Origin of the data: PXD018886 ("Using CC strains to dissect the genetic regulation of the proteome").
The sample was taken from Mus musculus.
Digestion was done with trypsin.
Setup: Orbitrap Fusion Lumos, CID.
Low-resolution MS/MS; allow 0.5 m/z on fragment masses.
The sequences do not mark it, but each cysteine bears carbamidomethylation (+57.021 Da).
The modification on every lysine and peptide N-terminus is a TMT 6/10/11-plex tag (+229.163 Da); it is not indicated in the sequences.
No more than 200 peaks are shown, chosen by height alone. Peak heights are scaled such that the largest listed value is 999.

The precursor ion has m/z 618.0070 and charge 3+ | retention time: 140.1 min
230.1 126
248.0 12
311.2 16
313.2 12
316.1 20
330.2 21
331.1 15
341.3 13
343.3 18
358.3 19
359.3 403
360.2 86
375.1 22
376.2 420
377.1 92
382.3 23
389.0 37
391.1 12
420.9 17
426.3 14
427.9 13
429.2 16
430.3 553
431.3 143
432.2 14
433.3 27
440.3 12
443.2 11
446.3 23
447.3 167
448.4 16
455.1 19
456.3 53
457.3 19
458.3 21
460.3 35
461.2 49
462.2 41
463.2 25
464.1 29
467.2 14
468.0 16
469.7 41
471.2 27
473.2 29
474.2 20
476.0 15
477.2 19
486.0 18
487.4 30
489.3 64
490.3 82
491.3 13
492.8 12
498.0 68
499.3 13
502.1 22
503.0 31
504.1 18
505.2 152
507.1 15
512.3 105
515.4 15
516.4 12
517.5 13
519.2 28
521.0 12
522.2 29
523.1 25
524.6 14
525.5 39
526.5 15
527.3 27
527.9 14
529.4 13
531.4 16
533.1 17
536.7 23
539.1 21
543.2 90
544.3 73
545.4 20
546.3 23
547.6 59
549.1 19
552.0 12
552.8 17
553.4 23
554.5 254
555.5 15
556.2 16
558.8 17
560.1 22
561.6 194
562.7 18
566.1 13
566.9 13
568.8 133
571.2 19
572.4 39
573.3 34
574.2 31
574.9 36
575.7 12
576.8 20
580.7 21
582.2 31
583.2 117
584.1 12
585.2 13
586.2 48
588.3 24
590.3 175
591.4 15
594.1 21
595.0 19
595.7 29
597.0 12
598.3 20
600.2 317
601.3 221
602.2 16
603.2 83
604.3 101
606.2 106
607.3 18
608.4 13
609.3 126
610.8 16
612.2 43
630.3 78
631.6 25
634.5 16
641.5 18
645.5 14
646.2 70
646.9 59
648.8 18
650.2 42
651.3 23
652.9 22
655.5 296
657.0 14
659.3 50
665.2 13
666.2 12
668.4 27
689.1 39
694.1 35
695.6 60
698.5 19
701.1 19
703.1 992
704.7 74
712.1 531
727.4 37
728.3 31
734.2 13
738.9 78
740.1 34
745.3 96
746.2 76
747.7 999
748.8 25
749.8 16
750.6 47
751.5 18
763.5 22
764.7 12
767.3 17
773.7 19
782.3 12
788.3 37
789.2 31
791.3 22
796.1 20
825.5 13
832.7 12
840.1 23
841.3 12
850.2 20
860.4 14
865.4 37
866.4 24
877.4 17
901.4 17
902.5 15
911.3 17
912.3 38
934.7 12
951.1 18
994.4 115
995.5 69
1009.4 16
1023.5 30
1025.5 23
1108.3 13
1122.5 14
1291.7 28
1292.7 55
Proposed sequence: IIFFDELDSLAPSR
Confidence: highly likely
Formula: C83[13C]4H135N18[15N]O25
Theoretical neutral mass: 1850.9981 Da
Precursor mass error: +0.6 ppm
Cleavages seen: 9 of 13
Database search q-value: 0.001
From protein: Peroxisomal ATPase PEX6 (Pex6, Q99LC9)
Position in protein: 800-813
Residues the ladder does not order: I1-I2, P12-R14
Annotated peaks:
* 359.3 = y3
* 430.3 = y4
* 543.2 = y5
* 630.3 = y6
* 745.3 = y7
* 456.3 = b2
* 750.6 = b4
* 865.4 = b5
* 994.4 = b6
* 554.5 = b7(2+)
* 655.5 = b9(2+)
* 712.1 = b10(2+)
* 747.7 = b11(2+)
* 703.1 = b10-18(2+)
* 360.2 = y3 13C
* 431.3 = y4 13C
* 457.3 = b2 13C
* 751.5 = b4 13C
* 866.4 = b5 13C
* 995.5 = b6 13C